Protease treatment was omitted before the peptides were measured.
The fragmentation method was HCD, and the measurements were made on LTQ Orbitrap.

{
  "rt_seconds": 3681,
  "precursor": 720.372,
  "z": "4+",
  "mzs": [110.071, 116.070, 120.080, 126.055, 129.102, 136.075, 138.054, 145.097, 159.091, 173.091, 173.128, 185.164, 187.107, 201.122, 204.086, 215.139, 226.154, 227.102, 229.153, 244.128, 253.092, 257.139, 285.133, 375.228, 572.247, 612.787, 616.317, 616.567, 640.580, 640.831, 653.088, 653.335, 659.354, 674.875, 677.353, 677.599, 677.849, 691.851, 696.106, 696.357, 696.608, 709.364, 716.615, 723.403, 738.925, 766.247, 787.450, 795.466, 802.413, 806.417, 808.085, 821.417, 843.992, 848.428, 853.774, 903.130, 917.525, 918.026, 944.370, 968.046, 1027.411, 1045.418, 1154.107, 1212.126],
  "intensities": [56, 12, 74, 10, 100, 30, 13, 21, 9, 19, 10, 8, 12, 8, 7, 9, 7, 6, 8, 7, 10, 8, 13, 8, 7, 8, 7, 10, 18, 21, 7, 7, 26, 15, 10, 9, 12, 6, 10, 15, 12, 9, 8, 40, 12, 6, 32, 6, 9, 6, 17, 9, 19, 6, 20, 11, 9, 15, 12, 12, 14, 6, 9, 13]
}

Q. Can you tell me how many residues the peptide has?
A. Peptide length = 23 residues.

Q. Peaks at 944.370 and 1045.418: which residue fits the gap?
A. The two peaks differ by 101.048; this matches threonine (T), residue mass 101.048.

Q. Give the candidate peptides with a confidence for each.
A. TAFHDNEETFLKKYLYEIARRHP
Chance of being right: 99%

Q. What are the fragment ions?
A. immonium H 110.071, y1 116.070, immonium F 120.080, immonium Y 136.075, a2 145.097, b2 173.091, int(HD) 253.092, int(FH-CO) 257.139, int(FH) 285.133, y6++ 375.228, b5 572.247, y20++++ 640.580, y20++++ M+1 640.831, y10++ 659.354, y21++++ 677.353, y21++++ M+1 677.599, y21++++ M+2 677.849, y11++ 723.403, y12++ 787.450, y19+++ 808.085, y13++ 843.992, y20+++ 853.774, y14++ 917.525, y14++ M+1 918.026, b8 944.370, y15++ 968.046, b9-H2O 1027.411, b9 1045.418, y18++ 1154.107